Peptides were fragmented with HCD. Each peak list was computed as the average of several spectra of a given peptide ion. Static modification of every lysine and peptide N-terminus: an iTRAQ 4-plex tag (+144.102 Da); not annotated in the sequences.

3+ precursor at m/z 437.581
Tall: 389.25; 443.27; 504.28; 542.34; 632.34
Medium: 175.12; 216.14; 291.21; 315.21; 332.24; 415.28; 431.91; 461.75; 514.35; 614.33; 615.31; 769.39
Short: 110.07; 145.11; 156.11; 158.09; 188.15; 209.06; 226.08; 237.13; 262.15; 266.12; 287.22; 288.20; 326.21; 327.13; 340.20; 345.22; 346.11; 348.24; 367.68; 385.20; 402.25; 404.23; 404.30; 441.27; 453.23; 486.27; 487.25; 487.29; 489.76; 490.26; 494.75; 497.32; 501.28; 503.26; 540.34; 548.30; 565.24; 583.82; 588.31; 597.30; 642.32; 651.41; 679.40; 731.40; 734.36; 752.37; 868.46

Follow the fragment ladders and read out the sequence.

The neutral mass calculated from the precursor m/z 437.581 and charge 3+ is 1309.721 Da.

y series (read from the C-terminus; start 19.018, water plus a proton):
y1 175.12: +156.10 = R
y2 288.20: +113.08 = L/I
y3 389.25: +101.05 = T
y4 504.28: +115.03 = D
y5 632.34: +128.06 = Q
y6 769.39: +137.05 = H
y7 868.46: +99.07 = V
From: last y ion; to: whole peptide (MH+); difference: 442.27 = an unread stretch

b ions, from the N-terminus, starting at a proton (1.007):
b1 216.14: +215.13 = A with the terminal +144.10
b2 315.21: +99.07 = V
b3 443.27: +128.06 = Q
b4 542.34: +99.07 = V
b5 679.40: +137.06 = H

Peptide matched to the spectrum: AVQVHQDTLR, computed mass 1309.722 Da. These steps cannot tell L from I.

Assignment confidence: very strong
Peaks accounted for: imm. H = 110.07, intact tag = 145.11, y1-17 = 158.09, y1 = 175.12, a1 = 188.15, b1 = 216.14, internal-VH = 237.13, internal-HQ = 266.12, a2 = 287.22, y2 = 288.20, b2 = 315.21, b5^2 = 340.20, y6^2 = 385.20, y3 = 389.25, b6^2 = 404.23, a3 = 415.28, precursor-17^3 = 431.91, b3 = 443.27, b7-17^2 = 453.23, b7^2 = 461.75, y4-18 = 486.27, y4-17 = 487.25, y8-18^2 = 489.76, y8-17^2 = 490.26, b8-18^2 = 503.26, y4 = 504.28, a4 = 514.35, b4 = 542.34, y9^2 = 548.30, y5-18 = 614.33, y5-17 = 615.31, y5 = 632.34, a5 = 651.41, b5 = 679.40, y6-17 = 752.37, y6 = 769.39, y7 = 868.46